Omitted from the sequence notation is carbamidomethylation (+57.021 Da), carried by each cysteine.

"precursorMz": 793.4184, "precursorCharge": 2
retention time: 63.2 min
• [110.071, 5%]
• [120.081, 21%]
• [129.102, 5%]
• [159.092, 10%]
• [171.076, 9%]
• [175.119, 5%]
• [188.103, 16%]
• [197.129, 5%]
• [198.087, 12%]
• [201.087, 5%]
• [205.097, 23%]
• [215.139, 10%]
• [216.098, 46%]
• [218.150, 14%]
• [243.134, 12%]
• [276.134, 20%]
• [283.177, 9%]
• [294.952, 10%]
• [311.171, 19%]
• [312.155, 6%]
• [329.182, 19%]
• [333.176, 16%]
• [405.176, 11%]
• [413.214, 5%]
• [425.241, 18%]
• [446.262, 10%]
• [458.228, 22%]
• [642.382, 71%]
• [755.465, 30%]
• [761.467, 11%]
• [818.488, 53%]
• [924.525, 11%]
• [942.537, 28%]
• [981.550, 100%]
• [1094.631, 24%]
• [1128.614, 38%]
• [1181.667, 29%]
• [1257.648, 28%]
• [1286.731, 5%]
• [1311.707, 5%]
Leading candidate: FGAESIYGGFLLGVR (0.99)
PTMs: none
Calculated mass: 1584.8300 Da
Share of listed intensity explained: 37%
Bond coverage: 8 of 14
From protein: Coatomer subunit beta' (COPB2, P35606)
Organism: Homo sapiens
Order not shown by the fragments: F1-G2, G9-V14
Fragment ions:
- y1, 175.119
- y7, 761.467
- y8, 818.488
- y9, 981.550
- y10, 1094.631
- y11, 1181.667
- b2, 205.097
- b3, 276.134
- b4, 405.176
- imm F, 120.081

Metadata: Sample source (organism): Homo sapiens. Frag. method: HCD.